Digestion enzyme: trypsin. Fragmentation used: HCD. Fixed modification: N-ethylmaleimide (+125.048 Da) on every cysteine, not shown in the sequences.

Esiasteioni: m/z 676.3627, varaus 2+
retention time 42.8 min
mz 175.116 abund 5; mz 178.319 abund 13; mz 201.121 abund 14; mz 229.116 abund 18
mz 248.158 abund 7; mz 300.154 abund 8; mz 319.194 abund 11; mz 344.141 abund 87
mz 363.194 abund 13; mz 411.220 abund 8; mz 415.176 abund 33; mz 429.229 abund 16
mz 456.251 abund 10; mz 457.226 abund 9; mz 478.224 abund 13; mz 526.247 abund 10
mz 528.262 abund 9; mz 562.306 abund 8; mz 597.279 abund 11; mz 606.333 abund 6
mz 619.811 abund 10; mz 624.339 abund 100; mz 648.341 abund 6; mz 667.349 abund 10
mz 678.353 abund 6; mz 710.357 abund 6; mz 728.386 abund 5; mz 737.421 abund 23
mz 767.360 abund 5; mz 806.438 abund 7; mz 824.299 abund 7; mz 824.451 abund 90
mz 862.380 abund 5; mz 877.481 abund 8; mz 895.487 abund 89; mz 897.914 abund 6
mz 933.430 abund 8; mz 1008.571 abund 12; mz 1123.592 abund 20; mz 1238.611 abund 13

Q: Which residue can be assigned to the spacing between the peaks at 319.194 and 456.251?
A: gap=137.057; residue=histidine (H); residue mass=137.059

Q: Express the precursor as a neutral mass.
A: Multiplying (m/z − 1.00728) by 2 gives a neutral mass of 1350.711 Da.

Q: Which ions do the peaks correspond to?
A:
  248.158 y2 +TK
  319.194 y3 +A
  456.251 y4 +H
  624.339 y6 +PA
  737.421 y7 +L
  824.451 y8 +S
  895.487 y9 +A
  1008.571 y10 +L
  1123.592 y11 +D
  562.306 y11++
  1238.611 y12 +D
  619.811 y12++
  229.116 b2 +ID
  344.141 b3 +D
  457.226 b4 +L
  528.262 b5 +A
  728.386 b7 +SL
  606.333 y6-H2O
  806.438 y8-H2O
  877.481 y9-H2O
  597.279 b6-H2O
  710.357 b7-H2O
  201.121 a2
  429.229 a4
  667.349 precursor-H2O++
  300.154 internal-DLA
  415.176 internal-DDLA

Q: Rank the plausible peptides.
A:
1) IDDLASLPAHATK [high]

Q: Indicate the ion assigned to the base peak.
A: That peak, m/z 624.339, is y6: the last 6 residues (PAHATK), charge 1+.